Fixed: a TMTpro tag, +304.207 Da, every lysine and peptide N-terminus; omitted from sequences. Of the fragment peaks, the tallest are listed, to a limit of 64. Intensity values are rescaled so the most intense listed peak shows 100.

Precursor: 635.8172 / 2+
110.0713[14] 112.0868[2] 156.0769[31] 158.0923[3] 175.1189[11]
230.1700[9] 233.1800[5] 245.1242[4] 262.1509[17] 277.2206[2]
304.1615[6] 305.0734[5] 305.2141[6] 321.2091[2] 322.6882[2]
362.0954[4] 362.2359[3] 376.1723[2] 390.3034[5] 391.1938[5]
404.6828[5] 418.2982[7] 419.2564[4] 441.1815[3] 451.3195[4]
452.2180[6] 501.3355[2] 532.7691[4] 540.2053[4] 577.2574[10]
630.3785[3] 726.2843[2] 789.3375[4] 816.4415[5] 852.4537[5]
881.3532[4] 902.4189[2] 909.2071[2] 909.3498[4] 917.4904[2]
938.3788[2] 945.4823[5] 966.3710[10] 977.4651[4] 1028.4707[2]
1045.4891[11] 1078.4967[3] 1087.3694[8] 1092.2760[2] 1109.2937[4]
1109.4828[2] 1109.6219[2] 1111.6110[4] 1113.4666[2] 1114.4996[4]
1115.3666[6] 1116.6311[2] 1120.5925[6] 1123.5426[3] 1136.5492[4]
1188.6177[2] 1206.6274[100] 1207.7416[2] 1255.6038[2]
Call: LM(ox)EGEESR - firm
Elemental formula: C45[13C]7H88N12[15N]2O20S; Monoisotopic mass: 1269.6196 Da; Error: +0.2 ppm; Species: Mus musculus; Neutral mass: 1269.620 Da; Order not shown by the fragments: M2-E3, G4-E5
Fragment annotation: {"y1": 175.12, "y2": 262.15, "y3": 391.19, "y5": 577.26, "b1": 418.30, "y1-NH3": 158.09, "y2-NH3": 245.12, "y7-CH4SO": 789.34, "b2-CH4SO": 501.34, "b3-CH4SO": 630.38, "b5-CH4SO": 816.44, "b6-CH4SO": 945.48, "b7-H2O": 1078.50, "a1": 390.30, "imm(R-NH3)": 112.09, "intact tag": 305.21}

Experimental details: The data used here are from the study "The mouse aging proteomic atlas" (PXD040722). The sample comes from Mus musculus. Recorded for this sample: strain: C57BL/6J; genotype: wild type; mixed in run: ages 6, 15, 24 and 30 months. Proteins were cut into peptides with trypsin. For these measurements the instrument was Orbitrap Fusion Lumos.